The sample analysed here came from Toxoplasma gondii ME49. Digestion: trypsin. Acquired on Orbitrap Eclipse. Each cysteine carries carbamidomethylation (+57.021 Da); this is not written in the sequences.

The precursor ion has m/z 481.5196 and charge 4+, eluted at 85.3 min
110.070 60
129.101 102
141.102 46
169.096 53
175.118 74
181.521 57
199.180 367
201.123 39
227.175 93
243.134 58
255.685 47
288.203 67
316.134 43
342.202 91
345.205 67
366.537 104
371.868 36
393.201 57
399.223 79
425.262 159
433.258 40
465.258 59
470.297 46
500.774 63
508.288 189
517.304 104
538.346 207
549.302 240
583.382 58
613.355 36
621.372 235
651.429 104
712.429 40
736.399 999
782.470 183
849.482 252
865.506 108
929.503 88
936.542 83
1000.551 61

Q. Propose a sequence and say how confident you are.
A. VKELLENPAM(ox)MLLHLR (90%); else VKELLENPAMM(ox)LLHLR (5%)
The doubt is over which residue is modified.

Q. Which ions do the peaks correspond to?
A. 110.070: Imm-H, 175.118: y1, 288.203: y2, 316.134: internal PAM(ox), 366.537: y9+++, 425.262: y3, 433.258: y7-CH4SO++, 465.258: y7++, 470.297: b4, 500.774: y8++, 517.304: y9-CH4SO++, 538.346: y4, 549.302: y9++, 583.382: b5, 651.429: y5, 712.429: b6, 782.470: y6, 865.506: y7-CH4SO, 929.503: y7, 936.542: y8-CH4SO, 1000.551: y8

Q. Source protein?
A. Dihydrolipoamide acetyltransferase component of pyruvate dehydrogenase complex (TGME49_319920, A0A125YJJ9), residues 654 to 669.